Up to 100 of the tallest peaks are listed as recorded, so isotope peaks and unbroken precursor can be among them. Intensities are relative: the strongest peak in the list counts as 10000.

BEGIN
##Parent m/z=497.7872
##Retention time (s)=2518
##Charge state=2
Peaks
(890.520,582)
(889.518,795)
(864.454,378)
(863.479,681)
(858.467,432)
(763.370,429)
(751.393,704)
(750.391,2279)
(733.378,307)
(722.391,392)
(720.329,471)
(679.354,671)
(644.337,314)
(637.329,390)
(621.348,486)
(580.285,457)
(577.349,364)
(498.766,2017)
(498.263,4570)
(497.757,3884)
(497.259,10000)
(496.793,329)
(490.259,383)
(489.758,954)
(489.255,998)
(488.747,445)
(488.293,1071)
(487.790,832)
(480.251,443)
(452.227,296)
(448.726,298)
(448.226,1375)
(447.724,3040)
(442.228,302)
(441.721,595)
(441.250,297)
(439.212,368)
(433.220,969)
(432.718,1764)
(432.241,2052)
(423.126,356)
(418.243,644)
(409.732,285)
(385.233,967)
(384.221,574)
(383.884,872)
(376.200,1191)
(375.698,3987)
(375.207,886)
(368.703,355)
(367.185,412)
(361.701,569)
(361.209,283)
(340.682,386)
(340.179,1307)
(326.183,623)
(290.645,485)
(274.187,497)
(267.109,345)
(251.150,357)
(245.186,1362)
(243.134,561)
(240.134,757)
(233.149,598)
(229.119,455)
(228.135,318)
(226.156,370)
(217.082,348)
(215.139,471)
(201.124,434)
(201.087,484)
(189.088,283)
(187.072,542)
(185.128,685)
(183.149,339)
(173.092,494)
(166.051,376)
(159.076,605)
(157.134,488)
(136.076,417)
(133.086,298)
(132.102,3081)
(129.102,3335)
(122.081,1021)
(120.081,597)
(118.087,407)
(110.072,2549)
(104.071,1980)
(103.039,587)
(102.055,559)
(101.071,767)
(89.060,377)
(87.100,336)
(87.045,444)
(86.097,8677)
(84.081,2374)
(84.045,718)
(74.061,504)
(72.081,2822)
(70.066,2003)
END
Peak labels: y1 132.102, y2 245.186, b4 452.227, b5 580.285, b5^2+ 290.645, b6 679.354, b6^2+ 340.179, b7 750.391, b7^2+ 375.698, b8 863.479, b8^2+ 432.241, b2-H2O 240.134, b7-NH3^2+ 367.185, a7 722.391, AL-CO internal 157.134, EG-CO internal 159.076, AL internal 185.128, EG internal 187.072, QV internal 228.135, Imm-V 72.081, Imm-E-H2O 84.045, Imm-K-NH3 84.081, Imm-L/I 86.097, Imm-Q 101.071, Imm-E 102.055, Imm-H 110.072, Imm-L/I isotope 87.100, b6^2+ isotope 340.682, b7^2+ isotope 376.200, b7 isotope 751.393
Possible peptides:
- KEGHQVALL | 98%
PTMs: none
Molecular formula: C44H75N13O13
Calculated mass: 993.5607 Da
Mass error: -0.9 ppm
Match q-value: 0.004
Neutral mass: 993.560 Da
Order not shown by the fragments: K1-H4

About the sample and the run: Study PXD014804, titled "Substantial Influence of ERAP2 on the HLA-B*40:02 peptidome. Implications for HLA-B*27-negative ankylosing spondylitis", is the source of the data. The sample comes from Homo sapiens. The study asks how the aminopeptidase ERAP2 shapes the peptide repertoire presented by HLA-B*40:02, an MHC class I allele linked to ankylosing spondylitis. HLA-B*40:02-bound peptides from wild-type and CRISPR ERAP2-knockout C1R-B*40:02 transfectant cells were compared by label-free quantitative LC-MS/MS, with three independent preparations per cell line. Experimental condition: strain: HMy2.C1R transfected with HLA-B*40:02; material: B lymphoblastoid cells; extract: HLA class I-bound peptides (W6/32 immunoaffinity, acid elution). Enzyme field: none; sample not digested. Run on Q Exactive, fragmented with HCD.